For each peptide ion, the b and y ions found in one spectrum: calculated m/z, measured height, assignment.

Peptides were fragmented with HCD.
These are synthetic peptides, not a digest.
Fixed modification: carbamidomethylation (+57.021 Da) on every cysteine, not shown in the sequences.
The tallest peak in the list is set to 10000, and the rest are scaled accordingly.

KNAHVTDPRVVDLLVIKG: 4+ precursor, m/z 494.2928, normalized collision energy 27
(204.134 : 1500)(y2)  (226.124 : 300)(b4 2+)  (275.658 : 400)(b5 2+)  (317.218 : 700)(y3)  (326.182 : 300)(b6 2+)  (383.696 : 8901)(b7 2+)  (416.287 : 800)(y4)  (444.905 : 600)(b12 3+)  (451.241 : 1200)(b4)  (482.600 : 200)(b13 3+)
(520.295 : 200)(b14 3+)  (529.371 : 300)(y5)  (550.310 : 100)(b5)  (604.890 : 10000)(y11 2+)  (642.455 : 200)(y6)  (666.855 : 700)(b12 2+)  (712.927 : 700)(y13 2+)  (723.397 : 1801)(b13 2+)  (762.461 : 200)(y14 2+)  (766.384 : 500)(b7)
(779.939 : 1600)(b14 2+)  (829.473 : 1000)(b15 2+)

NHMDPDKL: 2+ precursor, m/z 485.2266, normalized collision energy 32
(132.102 : 900)(y1)  (252.109 : 10000)(b2)  (260.197 : 3301)(y2)  (375.224 : 1000)(y3)  (383.150 : 2300)(b3)  (428.205 : 1400)(y7 2+)  (472.277 : 5298)(y4)  (498.177 : 7998)(b4)  (710.256 : 2900)(b6)  (718.344 : 1200)(y6)

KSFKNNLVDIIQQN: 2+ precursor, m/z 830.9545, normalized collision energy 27
(133.061 : 3501)(y1)  (216.134 : 500)(b2)  (261.119 : 10000)(y2)  (363.203 : 600)(b3)  (389.178 : 7598)(y3)  (466.272 : 300)(b8 2+)  (491.298 : 1400)(b4)  (502.262 : 2600)(y4)  (523.785 : 3701)(b9 2+)  (580.327 : 5601)(b10 2+)
(605.341 : 300)(b5)  (615.346 : 1300)(y5)  (636.869 : 2500)(b11 2+)  (700.898 : 5298)(b12 2+)  (719.383 : 900)(b6)  (730.373 : 1100)(y6)  (764.928 : 7900)(b13 2+)  (766.907 : 400)(y13 2+)  (829.441 : 500)(y7)  (832.468 : 3000)(b7)
(931.536 : 6099)(b8)  (1046.563 : 3799)(b9)  (1159.647 : 6401)(b10)  (1272.731 : 8999)(b11)  (1400.790 : 3201)(b12)

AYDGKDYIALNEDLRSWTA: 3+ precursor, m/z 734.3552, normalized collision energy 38
(191.103 : 4900)(y2)  (235.108 : 2000)(b2)  (350.135 : 800)(b3)  (367.203 : 600)(y6 2+)  (464.214 : 1801)(y4)  (535.251 : 1100)(b5)  (620.315 : 3401)(y5)  (650.278 : 2900)(b6)  (733.399 : 10000)(y6)  (813.341 : 2600)(b7)
(848.426 : 5000)(y7)  (926.425 : 3101)(b8)  (977.469 : 4299)(y8)  (997.463 : 3401)(b9)  (1091.512 : 6699)(y9)  (1204.596 : 2100)(y10)  (1275.633 : 2400)(y11)

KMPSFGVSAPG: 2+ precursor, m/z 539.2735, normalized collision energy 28
(173.092 : 10000)(y2)  (244.129 : 400)(y3)  (260.143 : 200)(b2)  (417.713 : 100)(b8 2+)  (444.228 : 200)(b4)  (591.296 : 100)(b5)  (648.317 : 200)(b6)  (747.386 : 400)(b7)  (818.404 : 200)(y9)  (834.418 : 400)(b8)
(905.455 : 3799)(b9)

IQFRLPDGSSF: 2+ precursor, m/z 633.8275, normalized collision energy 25
(166.086 : 3101)(y1)  (242.150 : 5098)(b2)  (253.118 : 5400)(y2)  (340.150 : 400)(y3)  (378.232 : 100)(b6 2+)  (389.218 : 400)(b3)  (397.172 : 200)(y4)  (435.745 : 200)(b7 2+)  (464.256 : 400)(b8 2+)  (507.772 : 1700)(b9 2+)
(512.199 : 200)(y5)  (545.319 : 1300)(b4)  (551.288 : 2000)(b10 2+)  (577.285 : 1200)(y10 2+)  (609.251 : 3401)(y6)  (658.404 : 3999)(b5)  (722.336 : 900)(y7)  (755.456 : 200)(b6)  (870.483 : 1600)(b7)  (878.437 : 1400)(y8)
(927.505 : 1600)(b8)  (1014.537 : 5498)(b9)  (1025.505 : 10000)(y9)  (1101.569 : 2800)(b10)  (1153.564 : 1100)(y10)